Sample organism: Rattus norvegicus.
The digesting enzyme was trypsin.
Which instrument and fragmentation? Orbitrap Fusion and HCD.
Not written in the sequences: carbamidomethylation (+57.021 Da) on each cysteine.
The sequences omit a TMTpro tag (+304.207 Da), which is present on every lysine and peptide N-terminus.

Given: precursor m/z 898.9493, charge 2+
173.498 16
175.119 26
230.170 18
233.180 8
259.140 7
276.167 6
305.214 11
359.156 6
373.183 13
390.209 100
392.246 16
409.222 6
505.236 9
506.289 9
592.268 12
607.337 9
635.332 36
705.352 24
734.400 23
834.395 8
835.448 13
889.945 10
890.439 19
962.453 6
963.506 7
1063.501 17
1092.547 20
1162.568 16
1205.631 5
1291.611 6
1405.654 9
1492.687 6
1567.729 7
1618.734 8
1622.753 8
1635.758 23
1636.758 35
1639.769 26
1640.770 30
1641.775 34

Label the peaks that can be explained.
  175.12 y(1)
  276.17 y(2)
  390.21 y(3)
  505.24 y(4)
  592.27 y(5)
  705.35 y(6)
  834.40 y(7)
  962.45 y(8)
  1063.50 y(9)
  1162.57 y(10)
  1291.61 y(11)
  1405.65 y(12)
  392.25 b(1)
  506.29 b(2)
  635.33 b(3)
  734.40 b(4)
  835.45 b(5)
  963.51 b(6)
  1092.55 b(7)
  1205.63 b(8)
  259.14 y(2)-NH3
  373.18 y(3)-NH3
  607.34 a(3)
  889.95 precursor-H2O++
  890.44 precursor-NH3++
  359.16 int TQE
  305.21 tag ion

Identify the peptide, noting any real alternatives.
SNEVTQEISDNTR
Reliability: 99%

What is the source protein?
Mitogen-activated protein kinase kinase kinase kinase 3 (Map4k3, Q924I2), residues 824 to 836.

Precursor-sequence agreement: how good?
The expected m/z is 898.9509, making the error -1.8 ppm.

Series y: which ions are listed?
y1, y2, y3, y4, y5, y6, y7, y8, y9, y10, y11 and y12.

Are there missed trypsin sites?
None.